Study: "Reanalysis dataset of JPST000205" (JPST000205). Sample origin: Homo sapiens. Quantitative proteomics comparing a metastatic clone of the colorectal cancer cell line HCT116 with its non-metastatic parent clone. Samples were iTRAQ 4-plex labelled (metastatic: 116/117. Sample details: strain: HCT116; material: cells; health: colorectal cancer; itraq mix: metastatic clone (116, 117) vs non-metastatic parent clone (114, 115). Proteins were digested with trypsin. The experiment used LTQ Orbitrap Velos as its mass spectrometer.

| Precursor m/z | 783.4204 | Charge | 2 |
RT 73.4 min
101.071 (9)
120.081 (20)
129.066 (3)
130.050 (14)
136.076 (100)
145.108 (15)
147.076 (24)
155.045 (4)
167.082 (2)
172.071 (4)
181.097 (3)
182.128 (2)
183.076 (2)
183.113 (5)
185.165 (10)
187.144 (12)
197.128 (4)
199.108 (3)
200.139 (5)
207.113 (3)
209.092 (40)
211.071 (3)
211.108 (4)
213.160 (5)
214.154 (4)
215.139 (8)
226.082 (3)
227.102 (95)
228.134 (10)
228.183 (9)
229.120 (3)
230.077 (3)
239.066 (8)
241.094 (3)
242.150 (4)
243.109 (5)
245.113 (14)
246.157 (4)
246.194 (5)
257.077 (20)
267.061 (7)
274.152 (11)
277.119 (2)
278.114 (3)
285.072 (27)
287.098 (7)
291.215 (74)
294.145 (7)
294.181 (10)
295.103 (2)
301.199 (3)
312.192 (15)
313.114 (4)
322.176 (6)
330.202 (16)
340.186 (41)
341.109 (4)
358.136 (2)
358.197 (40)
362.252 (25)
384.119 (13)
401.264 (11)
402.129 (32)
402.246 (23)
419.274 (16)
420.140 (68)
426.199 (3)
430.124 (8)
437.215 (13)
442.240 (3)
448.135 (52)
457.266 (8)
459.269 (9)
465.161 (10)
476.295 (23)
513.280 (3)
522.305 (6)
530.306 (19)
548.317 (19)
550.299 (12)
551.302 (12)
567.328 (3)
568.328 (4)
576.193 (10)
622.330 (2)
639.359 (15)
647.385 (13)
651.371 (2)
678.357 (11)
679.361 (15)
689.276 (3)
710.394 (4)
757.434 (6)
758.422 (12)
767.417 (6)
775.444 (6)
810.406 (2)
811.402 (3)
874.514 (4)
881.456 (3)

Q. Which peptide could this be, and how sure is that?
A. (+42.01)-TTLVLDNGAYNAK(+144.10)
Reliability: 99%

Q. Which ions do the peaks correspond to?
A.
- y1, 291.215
- y2, 362.252
- y3, 476.295
- y4, 639.359
- y5, 710.394
- y6, 767.417
- y7, 881.456
- b2, 245.113
- b3, 358.197
- b4, 457.266
- y3-NH3, 459.269
- y4-NH3, 622.330
- b2-H2O, 227.102
- b3-H2O, 340.186
- a3, 330.202
- internal NGA, 243.109
- internal DNG, 287.098
- internal DNGA, 358.136
- immonium Y, 136.076
- cleaved tag, 145.108

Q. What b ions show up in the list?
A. b2, b3 and b4.

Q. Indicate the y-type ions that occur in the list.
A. y1, y2, y3, y4, y5, y6 and y7.

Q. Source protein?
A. Actin-related protein 6 (ACTR6, Q9GZN1), residues 2 to 14.

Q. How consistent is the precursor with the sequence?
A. Using the theoretical m/z of 783.4182, one obtains an error of +2.8 ppm.